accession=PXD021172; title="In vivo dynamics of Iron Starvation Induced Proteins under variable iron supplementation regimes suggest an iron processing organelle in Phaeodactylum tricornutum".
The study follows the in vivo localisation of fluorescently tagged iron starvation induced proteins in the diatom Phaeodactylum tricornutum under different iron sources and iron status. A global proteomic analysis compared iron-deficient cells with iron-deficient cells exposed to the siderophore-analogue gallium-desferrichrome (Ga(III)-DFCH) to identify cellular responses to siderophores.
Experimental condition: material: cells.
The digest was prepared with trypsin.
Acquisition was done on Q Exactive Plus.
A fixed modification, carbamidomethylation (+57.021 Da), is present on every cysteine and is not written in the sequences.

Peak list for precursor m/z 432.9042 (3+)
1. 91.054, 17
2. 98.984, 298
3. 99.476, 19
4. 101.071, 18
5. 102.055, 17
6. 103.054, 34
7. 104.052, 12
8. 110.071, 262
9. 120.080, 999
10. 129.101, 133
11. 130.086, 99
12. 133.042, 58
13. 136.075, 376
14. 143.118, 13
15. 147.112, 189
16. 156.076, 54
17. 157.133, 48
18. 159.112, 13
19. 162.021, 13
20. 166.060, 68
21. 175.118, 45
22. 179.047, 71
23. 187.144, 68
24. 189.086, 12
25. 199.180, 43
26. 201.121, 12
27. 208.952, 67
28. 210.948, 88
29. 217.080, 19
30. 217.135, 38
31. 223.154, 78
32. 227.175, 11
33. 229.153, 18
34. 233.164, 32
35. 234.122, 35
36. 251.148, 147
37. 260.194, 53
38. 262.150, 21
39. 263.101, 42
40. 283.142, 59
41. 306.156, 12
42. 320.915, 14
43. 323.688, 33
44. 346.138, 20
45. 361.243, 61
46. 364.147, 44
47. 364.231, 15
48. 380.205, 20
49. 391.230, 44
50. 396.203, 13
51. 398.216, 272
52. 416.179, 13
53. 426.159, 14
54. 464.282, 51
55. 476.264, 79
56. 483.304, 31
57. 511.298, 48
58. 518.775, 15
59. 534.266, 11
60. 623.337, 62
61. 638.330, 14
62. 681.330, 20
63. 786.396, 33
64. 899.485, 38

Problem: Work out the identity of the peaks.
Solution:
m/z 147.112: y1 +K
m/z 260.194: y2 +I
m/z 361.243: y3 +T
m/z 476.264: y4 +D
m/z 623.337: y5 +F
m/z 786.396: y6 +Y
m/z 899.485: y7 +I
m/z 518.775: y8(2+) +H
m/z 398.216: b3 +FIH
m/z 511.298: b4 +I
m/z 129.101: y1-H2O
m/z 130.086: y1-NH3
m/z 380.205: b3-H2O
m/z 233.164: a2
m/z 483.304: a4
m/z 189.086: DT-CO internal
m/z 217.080: DT internal
m/z 223.154: IH-CO internal
m/z 251.148: IH internal
m/z 263.101: FD internal
m/z 346.138: FDT-H2O internal
m/z 364.147: FDT internal
m/z 364.231: IHI internal
m/z 110.071: imm H
m/z 120.080: imm F
m/z 136.075: imm Y

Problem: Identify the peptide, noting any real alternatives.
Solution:
- FIHIYFDTIK - confident

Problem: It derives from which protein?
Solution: Myosin 29 (C6JVY2), residues 354 to 363 (other genes whose proteins hold it: 1).

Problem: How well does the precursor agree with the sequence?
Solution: By calculation the m/z is 432.9044, which means an error of -0.5 ppm.

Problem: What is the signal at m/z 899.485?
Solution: m/z 899.485 is y7: the last 7 residues (IYFDTIK), charge 1+.

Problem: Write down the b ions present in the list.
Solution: b3 and b4.